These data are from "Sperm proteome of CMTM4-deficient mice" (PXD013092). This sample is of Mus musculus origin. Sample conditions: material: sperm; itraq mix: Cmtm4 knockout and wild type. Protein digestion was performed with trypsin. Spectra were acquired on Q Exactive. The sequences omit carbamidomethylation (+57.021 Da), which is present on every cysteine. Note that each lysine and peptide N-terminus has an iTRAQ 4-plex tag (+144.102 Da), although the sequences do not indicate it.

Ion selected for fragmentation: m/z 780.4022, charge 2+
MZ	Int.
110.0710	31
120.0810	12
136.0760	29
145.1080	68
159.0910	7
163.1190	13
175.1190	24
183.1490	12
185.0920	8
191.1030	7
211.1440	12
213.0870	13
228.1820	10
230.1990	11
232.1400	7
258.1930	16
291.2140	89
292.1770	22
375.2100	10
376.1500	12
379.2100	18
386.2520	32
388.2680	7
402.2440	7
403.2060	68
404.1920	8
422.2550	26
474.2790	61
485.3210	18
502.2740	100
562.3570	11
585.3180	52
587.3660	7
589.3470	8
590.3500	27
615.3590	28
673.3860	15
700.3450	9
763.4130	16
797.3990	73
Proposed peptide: IQVYDPDYMK, probability 99%
PTMs: only the fixed ones; Calculated mass: 1558.7945 Da; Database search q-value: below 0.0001; Measured neutral mass: 1558.790 Da
Annotated peaks: 291.2140 is y1+; 422.2550 is y2+; 585.3180 is y3+; 700.3450 is y4+; 797.3990 is y5+; 258.1930 is b1+; 386.2520 is b2+; 485.3210 is b3+; 763.4130 is b5+; 230.1990 is a1+; 376.1500 is YDP internal; 136.0760 is Y immonium; 145.1080 is whole tag